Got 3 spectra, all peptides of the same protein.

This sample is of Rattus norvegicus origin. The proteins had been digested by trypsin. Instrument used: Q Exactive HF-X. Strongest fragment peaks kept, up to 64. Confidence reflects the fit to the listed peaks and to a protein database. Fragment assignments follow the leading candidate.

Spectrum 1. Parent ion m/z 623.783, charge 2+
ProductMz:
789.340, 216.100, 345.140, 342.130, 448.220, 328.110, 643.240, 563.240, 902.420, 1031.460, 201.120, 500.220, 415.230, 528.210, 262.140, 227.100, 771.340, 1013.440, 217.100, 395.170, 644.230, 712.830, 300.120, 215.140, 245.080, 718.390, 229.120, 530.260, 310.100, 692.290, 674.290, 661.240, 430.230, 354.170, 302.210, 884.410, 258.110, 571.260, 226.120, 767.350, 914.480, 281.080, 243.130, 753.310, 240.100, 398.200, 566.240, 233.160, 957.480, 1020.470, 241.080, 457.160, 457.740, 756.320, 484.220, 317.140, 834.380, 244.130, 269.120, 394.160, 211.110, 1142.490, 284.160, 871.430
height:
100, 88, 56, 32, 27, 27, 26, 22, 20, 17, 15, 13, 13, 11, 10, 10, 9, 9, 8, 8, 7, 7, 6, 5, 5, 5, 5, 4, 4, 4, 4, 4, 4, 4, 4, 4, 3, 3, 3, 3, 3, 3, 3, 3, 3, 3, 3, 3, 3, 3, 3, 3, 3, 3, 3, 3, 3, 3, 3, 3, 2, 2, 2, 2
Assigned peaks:
262.140	y2
448.220	y3
563.240	y4
692.290	y5
789.340	y6
395.170	y6^2
902.420	y7
1031.460	y8
216.100	b2
345.140	b3
244.130	y2-18
674.290	y5-18
771.340	y6-18
884.410	y7-18
1013.440	y8-18
1142.490	y9-17
571.260	y9-18^2
328.110	b3-17
317.140	a3
227.100	int(PE)
258.110	int(QE)
342.130	int(PED)
528.210	int(PEDW)
Best hit: SQELPEDWDK (0.99)

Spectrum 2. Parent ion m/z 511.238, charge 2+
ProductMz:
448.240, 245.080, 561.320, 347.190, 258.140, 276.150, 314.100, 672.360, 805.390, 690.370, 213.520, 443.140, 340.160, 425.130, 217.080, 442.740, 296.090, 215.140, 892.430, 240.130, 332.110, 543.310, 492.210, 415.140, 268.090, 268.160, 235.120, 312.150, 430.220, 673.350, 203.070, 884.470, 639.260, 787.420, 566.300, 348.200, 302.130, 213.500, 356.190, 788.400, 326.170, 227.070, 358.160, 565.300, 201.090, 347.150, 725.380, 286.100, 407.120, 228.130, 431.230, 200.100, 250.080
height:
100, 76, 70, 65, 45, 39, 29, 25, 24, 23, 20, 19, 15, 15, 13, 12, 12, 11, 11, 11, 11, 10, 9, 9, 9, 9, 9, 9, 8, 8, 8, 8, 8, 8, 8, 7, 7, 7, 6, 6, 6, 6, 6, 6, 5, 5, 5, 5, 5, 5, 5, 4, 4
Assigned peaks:
276.150	y2
347.190	y3
448.240	y4
561.320	y5
690.370	y6
805.390	y7
892.430	y8
217.080	b2
332.110	b3
258.140	y2-18
543.310	y5-18
672.360	y6-18
673.350	y6-17
314.100	b3-18
443.140	b4-18
215.140	int(LT)
358.160	int(DEL)
Best hit: ESDELTAEK (0.99)

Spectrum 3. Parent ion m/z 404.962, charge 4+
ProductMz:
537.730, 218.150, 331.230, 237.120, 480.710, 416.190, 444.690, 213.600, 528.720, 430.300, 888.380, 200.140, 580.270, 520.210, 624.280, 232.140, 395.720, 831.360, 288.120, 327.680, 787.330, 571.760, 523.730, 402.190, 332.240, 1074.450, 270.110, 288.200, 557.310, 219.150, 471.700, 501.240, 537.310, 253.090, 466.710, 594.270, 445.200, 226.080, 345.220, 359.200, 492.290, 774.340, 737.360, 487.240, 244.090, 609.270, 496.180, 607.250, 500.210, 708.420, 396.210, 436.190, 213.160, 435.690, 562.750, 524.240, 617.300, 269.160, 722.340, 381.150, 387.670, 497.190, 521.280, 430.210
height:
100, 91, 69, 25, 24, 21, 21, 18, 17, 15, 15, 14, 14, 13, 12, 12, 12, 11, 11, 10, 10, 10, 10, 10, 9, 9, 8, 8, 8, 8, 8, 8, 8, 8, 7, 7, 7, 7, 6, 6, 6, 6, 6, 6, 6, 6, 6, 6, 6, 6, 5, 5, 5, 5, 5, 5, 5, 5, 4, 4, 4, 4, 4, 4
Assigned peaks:
218.150	y2
331.230	y3
430.300	y4
288.120	b3
831.360	b7
416.190	b7^2
480.710	b8^2
1074.450	b9
537.730	b9^2
594.270	b10^2
200.140	y2-18
270.110	b3-18
471.700	b8-18^2
528.720	b9-18^2
213.160	int(IV)
381.150	int(HEN)
496.180	int(DHEN)
Best hit: GETYKDHENIVIAK (0.99)

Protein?
Protein disulfide-isomerase (P4hb, P04785).

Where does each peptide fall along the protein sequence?
ESDELTAEK (332-340), SQELPEDWDK (359-368), GETYKDHENIVIAK (413-426).

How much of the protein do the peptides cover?
Residue count: 33 covered of 509 total (6%).